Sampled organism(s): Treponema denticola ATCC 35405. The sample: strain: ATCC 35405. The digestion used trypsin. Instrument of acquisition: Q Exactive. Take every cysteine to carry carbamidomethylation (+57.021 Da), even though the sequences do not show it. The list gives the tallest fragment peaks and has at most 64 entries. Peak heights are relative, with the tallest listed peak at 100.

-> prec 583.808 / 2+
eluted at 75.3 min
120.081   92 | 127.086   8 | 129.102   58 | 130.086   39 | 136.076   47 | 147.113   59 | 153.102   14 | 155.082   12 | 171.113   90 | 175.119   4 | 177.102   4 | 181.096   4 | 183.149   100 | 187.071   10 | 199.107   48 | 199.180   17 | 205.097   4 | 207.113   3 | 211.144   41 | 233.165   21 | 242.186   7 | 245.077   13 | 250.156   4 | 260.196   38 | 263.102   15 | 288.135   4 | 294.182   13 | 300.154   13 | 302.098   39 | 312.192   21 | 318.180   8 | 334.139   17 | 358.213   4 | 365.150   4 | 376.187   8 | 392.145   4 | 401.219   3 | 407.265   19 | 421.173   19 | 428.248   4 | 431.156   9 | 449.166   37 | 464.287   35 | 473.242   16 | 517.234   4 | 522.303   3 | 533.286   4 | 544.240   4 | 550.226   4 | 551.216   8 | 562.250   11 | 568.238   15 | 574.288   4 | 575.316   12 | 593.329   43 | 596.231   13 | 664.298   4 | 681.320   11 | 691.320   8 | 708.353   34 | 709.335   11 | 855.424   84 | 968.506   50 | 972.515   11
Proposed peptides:
- TPLFDEGFLK, 99%
Modified residues: none
Monoisotopic mass: 1165.6019 Da
Explained intensity: 79%
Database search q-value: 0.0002
Protein's organism: Treponema denticola
Neutral mass: 1165.601 Da
Fragment annotation: imm. F 120.081; y1-H2O 129.102; y1-NH3 130.086; y1 147.113; a2 171.113; int GF-CO 177.102; b2-H2O 181.096; int PL-CO 183.149; int EG 187.071; b2 199.107; int GF 205.097; int PL 211.144; y2-H2O 242.186; int DE 245.077; y2 260.196; int FD 263.102; b3-H2O 294.182; int DEG 302.098; b3 312.192; int GFL 318.180; int EGF 334.139; int PLF 358.213; int LFD 376.187; int FDE 392.145; y3 407.265; int FDEG 449.166; y4 464.287; int PLFD 473.242; y9(2+) 533.286; b5 574.288; y5-H2O 575.316; y5 593.329; y6 708.353; y7 855.424; y8 968.506